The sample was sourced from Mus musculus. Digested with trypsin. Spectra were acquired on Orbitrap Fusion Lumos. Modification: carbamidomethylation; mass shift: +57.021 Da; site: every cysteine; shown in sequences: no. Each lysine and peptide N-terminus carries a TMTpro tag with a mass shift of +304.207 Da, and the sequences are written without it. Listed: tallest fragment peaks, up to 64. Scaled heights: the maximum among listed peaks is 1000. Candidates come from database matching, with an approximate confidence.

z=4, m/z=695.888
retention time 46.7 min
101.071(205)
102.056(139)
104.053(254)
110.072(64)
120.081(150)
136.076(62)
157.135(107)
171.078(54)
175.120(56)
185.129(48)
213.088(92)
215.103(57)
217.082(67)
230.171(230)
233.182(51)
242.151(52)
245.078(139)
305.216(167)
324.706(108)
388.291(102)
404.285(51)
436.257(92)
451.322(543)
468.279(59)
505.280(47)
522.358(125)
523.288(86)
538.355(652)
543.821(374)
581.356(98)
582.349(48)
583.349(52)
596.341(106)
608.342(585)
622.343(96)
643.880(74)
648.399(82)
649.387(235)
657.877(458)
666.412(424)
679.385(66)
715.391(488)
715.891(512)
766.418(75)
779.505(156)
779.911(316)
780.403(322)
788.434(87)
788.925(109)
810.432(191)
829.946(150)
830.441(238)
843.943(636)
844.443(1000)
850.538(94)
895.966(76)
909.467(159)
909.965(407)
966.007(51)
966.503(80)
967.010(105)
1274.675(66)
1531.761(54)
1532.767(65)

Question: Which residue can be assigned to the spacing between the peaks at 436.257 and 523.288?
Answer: Between the peaks lies a gap of 87.031, matching serine (S), for which the residue mass is 87.032.

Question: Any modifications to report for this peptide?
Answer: No, none.

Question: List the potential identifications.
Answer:
* MSMKEVDEQMLAIQSK - high

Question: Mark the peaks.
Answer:
* 451.322 = y1
* 538.355 = y2
* 666.412 = y3
* 779.505 = y4
* 850.538 = y5
* 436.257 = b1
* 523.288 = b2
* 543.821 = b4++
* 608.342 = b5++
* 657.877 = b6++
* 715.391 = b7++
* 779.911 = b8++
* 843.943 = b9++
* 909.467 = b10++
* 966.007 = b11++
* 648.399 = y3-H2O
* 649.387 = y3-NH3
* 324.706 = y3-H2O++
* 505.280 = b2-H2O
* 157.135 = LA-CO internal
* 185.129 = LA internal
* 215.103 = VD internal
* 217.082 = DE-CO internal
* 242.151 = IQ internal
* 245.078 = DE internal
* 101.071 = immonium Q
* 102.056 = immonium E
* 104.053 = immonium M
* 305.216 = cleaved tag
* 715.891 = b7++ isotope
* 844.443 = b9++ isotope
* 966.503 = b11++ isotope
* 967.010 = b11++ 2nd isotope

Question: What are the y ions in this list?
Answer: y1, y2, y3, y4 and y5.